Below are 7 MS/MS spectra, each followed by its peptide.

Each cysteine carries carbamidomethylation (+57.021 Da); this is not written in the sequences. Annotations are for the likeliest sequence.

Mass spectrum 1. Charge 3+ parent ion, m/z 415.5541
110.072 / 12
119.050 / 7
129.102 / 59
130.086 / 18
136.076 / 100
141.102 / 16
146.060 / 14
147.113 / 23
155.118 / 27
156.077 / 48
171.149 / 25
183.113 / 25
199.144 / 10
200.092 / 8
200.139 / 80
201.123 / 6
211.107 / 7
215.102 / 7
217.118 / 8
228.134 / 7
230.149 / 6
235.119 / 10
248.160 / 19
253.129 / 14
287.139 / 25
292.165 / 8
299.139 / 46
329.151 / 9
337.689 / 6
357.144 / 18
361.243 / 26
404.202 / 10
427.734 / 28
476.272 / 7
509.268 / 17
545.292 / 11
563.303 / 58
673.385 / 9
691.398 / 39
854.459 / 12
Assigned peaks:
| m/z | ion |
|---|---|
| 147.113 | y(1) |
| 248.160 | y(2) |
| 361.243 | y(3) |
| 476.272 | y(4) |
| 563.303 | y(5) |
| 691.398 | y(6) |
| 854.459 | y(7) |
| 427.734 | y(7)++ |
| 509.268 | y(8)++ |
| 228.134 | b(2) |
| 129.102 | y(1)-H2O |
| 130.086 | y(1)-NH3 |
| 230.149 | y(2)-H2O |
| 545.292 | y(5)-H2O |
| 673.385 | y(6)-H2O |
| 337.689 | y(6)-NH3++ |
| 211.107 | b(2)-NH3 |
| 200.139 | a(2) |
| 292.165 | YK internal |
| 136.076 | imm Y |
Proposed peptide: NIYYKSDLTK, 0.99
Precursor error: -3.5 ppm
Intensity explained: 61%
Backbone bonds with an ion: 8 of 9
Organism: Homo sapiens
Residues whose order the peaks leave open: N1-I2

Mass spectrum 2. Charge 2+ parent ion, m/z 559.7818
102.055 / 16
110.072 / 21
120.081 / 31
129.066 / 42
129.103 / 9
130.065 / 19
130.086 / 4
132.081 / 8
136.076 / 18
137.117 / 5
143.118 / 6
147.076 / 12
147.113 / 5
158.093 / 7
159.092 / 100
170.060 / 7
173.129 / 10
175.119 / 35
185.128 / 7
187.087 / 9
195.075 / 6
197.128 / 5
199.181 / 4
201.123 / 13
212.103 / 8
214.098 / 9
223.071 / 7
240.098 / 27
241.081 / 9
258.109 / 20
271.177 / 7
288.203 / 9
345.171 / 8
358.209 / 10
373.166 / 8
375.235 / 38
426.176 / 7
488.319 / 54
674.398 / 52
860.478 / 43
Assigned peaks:
| m/z | ion |
|---|---|
| 175.119 | y(1) |
| 288.203 | y(2) |
| 375.235 | y(3) |
| 488.319 | y(4) |
| 674.398 | y(5) |
| 860.478 | y(6) |
| 258.109 | b(2) |
| 158.093 | y(1)-NH3 |
| 271.177 | y(2)-NH3 |
| 358.209 | y(3)-NH3 |
| 240.098 | b(2)-H2O |
| 241.081 | b(2)-NH3 |
| 426.176 | b(3)-H2O |
| 102.055 | a(1) |
| 173.129 | LS-CO internal |
| 201.123 | LS internal |
| 345.171 | WW-CO internal |
| 373.166 | WW internal |
| 159.092 | imm W |
Proposed peptide: EQWWLSLR as its M+1 isotope, 0.90
Intensity explained: 66%
Backbone bonds with an ion: 6 of 7
Organism: Homo sapiens
Residues whose order the peaks leave open: E1-Q2

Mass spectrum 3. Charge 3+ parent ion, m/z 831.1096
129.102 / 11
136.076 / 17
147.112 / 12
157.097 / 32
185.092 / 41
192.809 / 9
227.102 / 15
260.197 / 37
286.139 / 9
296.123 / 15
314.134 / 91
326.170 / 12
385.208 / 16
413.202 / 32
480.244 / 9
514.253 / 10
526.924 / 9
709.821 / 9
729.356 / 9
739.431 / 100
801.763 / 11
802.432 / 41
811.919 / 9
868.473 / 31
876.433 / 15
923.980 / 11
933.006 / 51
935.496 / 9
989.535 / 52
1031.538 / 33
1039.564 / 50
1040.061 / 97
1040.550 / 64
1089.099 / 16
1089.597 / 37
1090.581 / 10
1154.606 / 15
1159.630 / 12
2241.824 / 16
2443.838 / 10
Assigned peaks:
| m/z | ion |
|---|---|
| 147.112 | y(1) |
| 260.197 | y(2) |
| 739.431 | y(7) |
| 1159.630 | y(10) |
| 1039.564 | y(18)++ |
| 1089.099 | y(19)++ |
| 801.763 | y(21)+++ |
| 185.092 | b(2) |
| 314.134 | b(3) |
| 413.202 | b(4) |
| 514.253 | b(5) |
| 868.473 | b(8) |
| 1031.538 | b(9) |
| 811.919 | b(14)++ |
| 876.433 | b(15)++ |
| 129.102 | y(1)-H2O |
| 923.980 | y(16)-NH3++ |
| 296.123 | b(3)-H2O |
| 157.097 | a(2) |
| 286.139 | a(3) |
| 385.208 | a(4) |
| 227.102 | PE internal |
| 326.170 | PEV internal |
| 480.244 | PPLGD internal |
| 136.076 | imm Y |
| 1040.061 | y(18)++ 13C |
| 1089.597 | y(19)++ 13C |
Proposed peptide: SPEVTLQLYNSVKYEPPLGDIK as its M+1 isotope, 0.90
Intensity explained: 72%
Backbone bonds with an ion: 12 of 21
Organism: Homo sapiens
Residues whose order the peaks leave open: L6-L8, N10-V12, K13-Y14, P16-D20

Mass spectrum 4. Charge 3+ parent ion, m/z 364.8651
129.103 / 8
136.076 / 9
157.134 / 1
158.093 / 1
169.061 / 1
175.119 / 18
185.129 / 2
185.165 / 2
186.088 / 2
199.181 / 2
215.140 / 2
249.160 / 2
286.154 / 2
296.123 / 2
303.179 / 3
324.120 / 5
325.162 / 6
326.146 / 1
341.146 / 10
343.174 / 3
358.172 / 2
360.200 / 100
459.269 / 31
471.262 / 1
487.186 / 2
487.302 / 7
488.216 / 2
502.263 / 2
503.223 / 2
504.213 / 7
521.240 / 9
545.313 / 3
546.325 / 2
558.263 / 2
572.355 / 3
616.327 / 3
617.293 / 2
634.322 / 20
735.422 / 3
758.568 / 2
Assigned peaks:
| m/z | ion |
|---|---|
| 175.119 | y(1) |
| 303.179 | y(2) |
| 360.200 | y(3) |
| 459.269 | y(4) |
| 572.355 | y(5) |
| 735.422 | y(6) |
| 358.172 | b(3) |
| 521.240 | b(4) |
| 634.322 | b(5) |
| 158.093 | y(1)-NH3 |
| 286.154 | y(2)-NH3 |
| 343.174 | y(3)-NH3 |
| 341.146 | b(3)-NH3 |
| 503.223 | b(4)-H2O |
| 504.213 | b(4)-NH3 |
| 617.293 | b(5)-NH3 |
| 186.088 | GQ internal |
| 136.076 | imm Y |
Proposed peptide: NDKYLVGQR, 0.99
Precursor error: +1.0 ppm
Intensity explained: 79%
Backbone bonds with an ion: 6 of 8
Organism: Homo sapiens
Residues whose order the peaks leave open: N1-K3

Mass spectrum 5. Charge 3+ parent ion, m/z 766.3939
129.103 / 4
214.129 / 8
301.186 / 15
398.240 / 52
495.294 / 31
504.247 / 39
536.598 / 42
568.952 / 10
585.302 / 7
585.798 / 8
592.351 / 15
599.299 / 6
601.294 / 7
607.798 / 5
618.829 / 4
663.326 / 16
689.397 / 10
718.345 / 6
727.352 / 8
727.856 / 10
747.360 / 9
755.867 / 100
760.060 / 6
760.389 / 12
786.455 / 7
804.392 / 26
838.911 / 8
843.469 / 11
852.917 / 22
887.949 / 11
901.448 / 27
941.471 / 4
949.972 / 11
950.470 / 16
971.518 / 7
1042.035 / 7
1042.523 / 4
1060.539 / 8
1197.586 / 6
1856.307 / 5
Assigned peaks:
| m/z | ion |
|---|---|
| 301.186 | y(3) |
| 398.240 | y(4) |
| 495.294 | y(5) |
| 592.351 | y(6) |
| 689.397 | y(7) |
| 786.455 | y(8) |
| 843.469 | y(9) |
| 971.518 | y(10) |
| 618.829 | y(12)++ |
| 1042.035 | y(21)++ |
| 214.129 | b(2) |
| 1060.539 | b(11) |
| 1197.586 | b(12) |
| 599.299 | b(12)++ |
| 663.326 | b(13)++ |
| 727.352 | b(14)++ |
| 755.867 | b(15)++ |
| 804.392 | b(16)++ |
| 852.917 | b(17)++ |
| 901.448 | b(18)++ |
| 949.972 | b(19)++ |
| 129.103 | y(1)-H2O |
| 1042.523 | b(11)-H2O |
| 718.345 | b(14)-H2O++ |
| 747.360 | b(15)-NH3++ |
| 941.471 | b(19)-NH3++ |
| 760.060 | prec-H2O+++ |
| 760.389 | prec-NH3+++ |
| 727.856 | b(14)++ 13C |
| 950.470 | b(19)++ 13C |
Proposed peptide: GRPQGPPQQGGHQQGPPPPPPGK as its M+1 isotope, 0.90
Intensity explained: 77%
Backbone bonds with an ion: 11 of 22
Organism: Homo sapiens
Residues whose order the peaks leave open: G1-R2, P3-G11, P21-K23

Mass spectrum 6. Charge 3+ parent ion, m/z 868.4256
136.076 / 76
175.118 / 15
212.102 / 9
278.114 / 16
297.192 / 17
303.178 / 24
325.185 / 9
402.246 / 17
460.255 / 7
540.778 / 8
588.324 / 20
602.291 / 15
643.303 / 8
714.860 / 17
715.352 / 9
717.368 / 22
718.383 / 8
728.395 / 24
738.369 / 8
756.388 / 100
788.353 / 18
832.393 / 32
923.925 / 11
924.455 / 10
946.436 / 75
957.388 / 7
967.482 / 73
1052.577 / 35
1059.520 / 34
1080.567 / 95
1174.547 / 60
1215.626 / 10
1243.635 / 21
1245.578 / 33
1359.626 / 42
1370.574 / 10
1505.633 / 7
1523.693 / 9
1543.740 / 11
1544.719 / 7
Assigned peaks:
| m/z | ion |
|---|---|
| 175.118 | y(1) |
| 303.178 | y(2) |
| 402.246 | y(3) |
| 588.324 | y(4) |
| 717.368 | y(5) |
| 832.393 | y(6) |
| 946.436 | y(7) |
| 1059.520 | y(8) |
| 1174.547 | y(9) |
| 1245.578 | y(10) |
| 1359.626 | y(11) |
| 643.303 | b(5) |
| 756.388 | b(6) |
| 967.482 | b(9) |
| 1080.567 | b(10) |
| 1243.635 | b(11) |
| 714.860 | b(13)++ |
| 1543.740 | b(14) |
| 738.369 | b(6)-H2O |
| 728.395 | a(6) |
| 1052.577 | a(10) |
| 1215.626 | a(11) |
| 212.102 | PGG internal |
| 278.114 | YN internal |
| 325.185 | IPGG internal |
| 602.291 | PGGIYN internal |
| 136.076 | imm Y |
Proposed peptide: EEDRIIPGGIYNADLNDEWVQR as its M+1 isotope, 0.90
Intensity explained: 87%
Backbone bonds with an ion: 15 of 21
Organism: Homo sapiens
Residues whose order the peaks leave open: E1-I5, P7-G9

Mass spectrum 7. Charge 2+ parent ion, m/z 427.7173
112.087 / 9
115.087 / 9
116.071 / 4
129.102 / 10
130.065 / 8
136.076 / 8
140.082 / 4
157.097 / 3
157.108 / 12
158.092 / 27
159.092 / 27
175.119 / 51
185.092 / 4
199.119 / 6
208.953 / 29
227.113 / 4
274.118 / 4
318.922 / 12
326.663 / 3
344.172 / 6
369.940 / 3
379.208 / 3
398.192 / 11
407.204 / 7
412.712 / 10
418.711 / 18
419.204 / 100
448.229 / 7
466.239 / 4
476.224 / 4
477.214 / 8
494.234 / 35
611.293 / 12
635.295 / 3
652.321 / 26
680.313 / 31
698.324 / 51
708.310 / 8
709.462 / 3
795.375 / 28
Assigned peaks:
| m/z | ion |
|---|---|
| 175.119 | y(1) |
| 448.229 | y(3) |
| 611.293 | y(4) |
| 698.324 | y(5) |
| 407.204 | b(3) |
| 494.234 | b(4) |
| 680.313 | b(5) |
| 157.108 | y(1)-H2O |
| 158.092 | y(1)-NH3 |
| 344.172 | y(2)-NH3 |
| 227.113 | b(2)-NH3 |
| 476.224 | b(4)-H2O |
| 379.208 | a(3) |
| 466.239 | a(4) |
| 652.321 | a(5) |
| 418.711 | prec-H2O++ |
| 419.204 | prec-NH3++ |
| 274.118 | SW internal |
| 112.087 | imm R-NH3 |
| 136.076 | imm Y |
| 159.092 | imm W |
Proposed peptide: RSYSWR, 0.99
Precursor error: +0.7 ppm
Intensity explained: 73%
Backbone bonds with an ion: 5 of 5
Organism: Homo sapiens
Residues whose order the peaks leave open: none

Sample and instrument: The sample derives from Homo sapiens. Digestion enzyme: trypsin. Fragmentation mode: HCD.